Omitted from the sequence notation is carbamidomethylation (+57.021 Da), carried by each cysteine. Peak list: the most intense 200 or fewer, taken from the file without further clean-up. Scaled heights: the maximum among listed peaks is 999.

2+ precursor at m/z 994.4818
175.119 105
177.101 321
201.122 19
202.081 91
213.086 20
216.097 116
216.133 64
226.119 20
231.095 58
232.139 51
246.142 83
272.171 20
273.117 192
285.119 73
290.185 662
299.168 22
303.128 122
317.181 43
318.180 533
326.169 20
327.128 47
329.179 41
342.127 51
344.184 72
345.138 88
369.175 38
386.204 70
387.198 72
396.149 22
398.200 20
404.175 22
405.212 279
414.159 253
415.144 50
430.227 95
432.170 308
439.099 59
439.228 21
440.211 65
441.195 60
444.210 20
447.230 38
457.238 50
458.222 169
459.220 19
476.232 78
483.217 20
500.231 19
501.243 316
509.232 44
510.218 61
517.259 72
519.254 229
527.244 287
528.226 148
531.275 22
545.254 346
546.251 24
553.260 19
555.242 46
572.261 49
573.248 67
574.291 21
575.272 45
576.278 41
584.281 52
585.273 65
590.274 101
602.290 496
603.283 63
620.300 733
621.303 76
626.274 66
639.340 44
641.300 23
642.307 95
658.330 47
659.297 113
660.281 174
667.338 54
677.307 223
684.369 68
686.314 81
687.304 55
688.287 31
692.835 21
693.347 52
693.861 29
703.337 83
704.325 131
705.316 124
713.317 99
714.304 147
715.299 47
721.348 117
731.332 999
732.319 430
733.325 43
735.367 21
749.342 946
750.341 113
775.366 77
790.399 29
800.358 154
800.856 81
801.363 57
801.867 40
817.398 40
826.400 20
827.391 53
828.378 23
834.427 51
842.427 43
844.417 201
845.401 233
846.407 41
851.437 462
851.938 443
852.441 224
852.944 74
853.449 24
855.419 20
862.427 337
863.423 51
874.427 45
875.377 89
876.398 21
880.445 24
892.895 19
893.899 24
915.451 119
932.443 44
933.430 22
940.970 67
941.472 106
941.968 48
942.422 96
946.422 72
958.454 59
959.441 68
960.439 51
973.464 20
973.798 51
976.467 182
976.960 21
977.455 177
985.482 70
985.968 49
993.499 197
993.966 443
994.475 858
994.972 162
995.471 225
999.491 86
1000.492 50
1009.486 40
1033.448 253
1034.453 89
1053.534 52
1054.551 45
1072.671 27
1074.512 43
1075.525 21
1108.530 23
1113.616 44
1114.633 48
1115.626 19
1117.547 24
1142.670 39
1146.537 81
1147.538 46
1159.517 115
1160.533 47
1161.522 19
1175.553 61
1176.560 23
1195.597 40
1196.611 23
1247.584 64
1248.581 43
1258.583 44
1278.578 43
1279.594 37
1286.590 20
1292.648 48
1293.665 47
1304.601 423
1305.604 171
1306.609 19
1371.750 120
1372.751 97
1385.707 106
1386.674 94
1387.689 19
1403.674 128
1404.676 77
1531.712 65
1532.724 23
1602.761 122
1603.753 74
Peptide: SNAIAQVGTISAGNDEEVGR (0.99)
Modified residues: none; Theoretical neutral mass: 1986.9607 Da; Bonds covered: 14 of 19; Neutral mass: 1986.949 Da; Stretches of unproven order: S1-N2, G13-N14, D15-V18
Matched peaks: 175.119 (y1) | 202.081 (b2) | 232.139 (y2) | 273.117 (b3) | 369.175 (b4-17) | 386.204 (b4) | 439.228 (b5-18) | 440.211 (b5-17) | 457.238 (b5) | 572.261 (y5-17) | 667.338 (b7-17) | 684.369 (b7) | 686.314 (y6-18) | 687.304 (y6-17) | 693.347 (y14-18^2+) | 704.325 (y6) | 800.358 (y7-18) | 801.363 (y7-18 isotope) | 842.427 (b9) | 875.377 (y8) | 946.422 (y9) | 985.482 (parent-18^2+) | 985.968 (parent-17^2+) | 1033.448 (y10) | 1034.453 (y10 isotope) | 1146.537 (y11) | 1147.538 (y11 isotope) | 1247.584 (y12) | 1248.581 (y12 isotope) | 1286.590 (y13-18) | 1304.601 (y13) | 1305.604 (y13 isotope) | 1306.609 (y13 2nd isotope) | 1386.674 (y14-17) | 1387.689 (y14-17 isotope) | 1403.674 (y14) | 1404.676 (y14 isotope) | 1531.712 (y15) | 1532.724 (y15 isotope) | 1602.761 (y16) | 1603.753 (y16 isotope)

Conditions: The study examines how naturally resistant marine Synechococcus cyanobacteria resist infection by specialist and generalist cyanophages, and whether resistance acts outside the cell (blocking entry) or inside it (arrest during infection). Proteomics was run on cyanobacterial cultures infected with cyanophages, plus an uninfected culture. Sample details: organism: Synechococcus; treatment: cyanophage infection. Peptides were generated by digestion with trypsin. Instrument used: Q Exactive. Fragmentation used: HCD.